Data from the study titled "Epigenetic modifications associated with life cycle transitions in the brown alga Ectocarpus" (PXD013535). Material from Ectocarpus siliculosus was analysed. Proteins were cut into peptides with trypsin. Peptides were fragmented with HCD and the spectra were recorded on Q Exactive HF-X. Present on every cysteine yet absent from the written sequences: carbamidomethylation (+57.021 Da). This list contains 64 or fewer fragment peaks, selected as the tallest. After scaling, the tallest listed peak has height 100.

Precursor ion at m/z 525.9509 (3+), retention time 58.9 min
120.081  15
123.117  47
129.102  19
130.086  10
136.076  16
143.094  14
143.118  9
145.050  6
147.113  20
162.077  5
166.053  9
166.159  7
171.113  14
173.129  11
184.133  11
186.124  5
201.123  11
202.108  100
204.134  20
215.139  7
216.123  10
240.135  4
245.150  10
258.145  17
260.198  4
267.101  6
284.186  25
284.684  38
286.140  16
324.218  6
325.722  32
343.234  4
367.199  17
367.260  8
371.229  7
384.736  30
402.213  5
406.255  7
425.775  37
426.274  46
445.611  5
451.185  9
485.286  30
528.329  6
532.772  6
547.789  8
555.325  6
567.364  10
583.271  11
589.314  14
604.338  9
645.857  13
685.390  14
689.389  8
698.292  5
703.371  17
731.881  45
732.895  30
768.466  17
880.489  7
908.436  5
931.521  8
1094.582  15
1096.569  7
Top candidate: LGDILRPLN(deam)SEYGK [confident]
Modified residues: deamidation on N9; Formula: C70H114N18O23; Calculated monoisotopic mass: 1574.8304 Da; Precursor mass error: +0.3 ppm; Share of listed intensity explained: 28%; Bonds covered: 10 of 13; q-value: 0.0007; Protein match: Photosystem II reaction center protein H (psbH, D1J721); Position in protein: 7-20; Species: Ectocarpus siliculosus; Order not fixed by the main ion series: P7-N9, S10-E11
Fragment annotation:
147.113,y1
204.134,y2
367.199,y3
583.271,y5
908.436,y8
532.772,y9 2+
589.314,y10 2+
645.857,y11 2+
703.371,y12 2+
731.881,y13 2+
171.113,b2
286.140,b3
129.102,y1-H2O
130.086,y1-NH3
186.124,y2-H2O
143.118,a2
258.145,a3
136.076,imm. Y